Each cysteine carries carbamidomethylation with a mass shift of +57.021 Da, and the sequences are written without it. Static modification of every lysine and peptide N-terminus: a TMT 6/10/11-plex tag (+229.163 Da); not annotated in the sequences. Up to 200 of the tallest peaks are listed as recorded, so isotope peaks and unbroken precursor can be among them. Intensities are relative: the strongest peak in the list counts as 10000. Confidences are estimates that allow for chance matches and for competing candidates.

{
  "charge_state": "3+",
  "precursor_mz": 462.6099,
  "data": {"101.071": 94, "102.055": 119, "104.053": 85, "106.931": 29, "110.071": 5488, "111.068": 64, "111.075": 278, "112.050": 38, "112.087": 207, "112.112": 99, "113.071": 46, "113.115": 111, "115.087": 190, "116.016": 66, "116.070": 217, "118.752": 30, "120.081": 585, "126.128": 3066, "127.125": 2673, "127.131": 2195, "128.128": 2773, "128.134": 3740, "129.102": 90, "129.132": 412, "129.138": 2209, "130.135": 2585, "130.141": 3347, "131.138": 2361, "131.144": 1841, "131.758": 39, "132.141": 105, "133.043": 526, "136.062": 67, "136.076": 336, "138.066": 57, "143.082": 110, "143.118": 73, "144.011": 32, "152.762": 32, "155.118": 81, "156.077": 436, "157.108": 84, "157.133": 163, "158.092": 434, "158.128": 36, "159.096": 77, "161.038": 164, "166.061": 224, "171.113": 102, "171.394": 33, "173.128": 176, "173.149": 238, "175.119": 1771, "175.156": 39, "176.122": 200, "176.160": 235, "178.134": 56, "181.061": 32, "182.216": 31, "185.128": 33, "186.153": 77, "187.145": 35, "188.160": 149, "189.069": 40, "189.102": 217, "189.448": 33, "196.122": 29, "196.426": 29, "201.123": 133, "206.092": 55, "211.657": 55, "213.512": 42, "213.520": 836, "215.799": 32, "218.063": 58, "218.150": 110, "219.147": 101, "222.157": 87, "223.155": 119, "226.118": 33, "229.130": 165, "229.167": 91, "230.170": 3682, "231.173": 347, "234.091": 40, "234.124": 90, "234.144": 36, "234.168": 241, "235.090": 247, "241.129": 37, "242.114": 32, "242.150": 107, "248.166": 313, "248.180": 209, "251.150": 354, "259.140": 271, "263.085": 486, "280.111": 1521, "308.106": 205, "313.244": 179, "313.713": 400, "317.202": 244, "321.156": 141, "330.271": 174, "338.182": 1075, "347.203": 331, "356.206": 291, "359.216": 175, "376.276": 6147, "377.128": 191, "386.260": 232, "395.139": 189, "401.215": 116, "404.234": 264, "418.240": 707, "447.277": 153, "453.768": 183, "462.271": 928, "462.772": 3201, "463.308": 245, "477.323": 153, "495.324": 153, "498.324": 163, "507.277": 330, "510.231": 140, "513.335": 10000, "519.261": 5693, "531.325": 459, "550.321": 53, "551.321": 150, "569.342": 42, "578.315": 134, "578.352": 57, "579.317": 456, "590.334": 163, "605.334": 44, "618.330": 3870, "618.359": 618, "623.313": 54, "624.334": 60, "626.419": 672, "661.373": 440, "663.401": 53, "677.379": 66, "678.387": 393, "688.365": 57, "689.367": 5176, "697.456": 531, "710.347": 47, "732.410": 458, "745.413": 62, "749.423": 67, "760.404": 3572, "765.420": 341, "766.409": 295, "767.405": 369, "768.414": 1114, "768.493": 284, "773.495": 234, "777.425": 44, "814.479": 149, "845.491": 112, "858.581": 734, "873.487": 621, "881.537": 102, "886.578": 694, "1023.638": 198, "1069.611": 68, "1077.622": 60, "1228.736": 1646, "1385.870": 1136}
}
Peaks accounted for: 513.335 -> y2+, 376.276 -> y1+, 519.261 -> b3+, 110.071 -> Imm-H, 689.367 -> b5+, 618.330 -> b4+, 128.134 -> reporter ion, 230.170 -> whole tag, 760.404 -> b6+, 130.141 -> reporter ion, 126.128 -> reporter ion, 128.128 -> reporter ion, 127.125 -> reporter ion, 130.135 -> reporter ion, 131.138 -> reporter ion, 129.138 -> reporter ion, 127.131 -> reporter ion, 131.144 -> reporter ion, 626.419 -> y3+, 873.487 -> b7+, 697.456 -> y4+, 732.410 -> a6+, 661.373 -> a5+, 129.132 -> reporter ion, 313.713 -> y3++, 251.150 -> int. LH, 231.173 -> whole tag 13C, 768.493 -> y5+, 111.075 -> Imm-H 13C, 404.234 -> b2+, 317.202 -> b1+, 115.087 -> int. AA-CO, 157.133 -> int. AL-CO, 590.334 -> a4+, 495.324 -> y2-H2O+, 223.155 -> int. LH-CO, 845.491 -> a7+, 143.082 -> int. AA, 242.150 -> int. VAA, 132.141 -> reporter ion 13C, 171.113 -> int. VA, 143.118 -> int. VA-CO, 1069.611 -> y8+, 185.128 -> int. AL
Likeliest peptide: SSDVAALHK
Conf.: 0.99
PTMs: only the fixed ones; Chemical formula: C55[13C]8H106N14[15N]2O18; Calculated monoisotopic mass: 1384.8080 Da; Explained intensity: 70%; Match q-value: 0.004; Protein's organism: Homo sapiens; Termini: one end was not made by the enzyme; Order taken from the database: none

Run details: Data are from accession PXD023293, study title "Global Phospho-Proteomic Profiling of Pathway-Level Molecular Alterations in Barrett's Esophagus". Sample: Homo sapiens. Enzymatic digestion was performed using trypsin. The instrument was Q Exactive HF-X. The software merged each recognised isotope cluster into one peak at charge 1.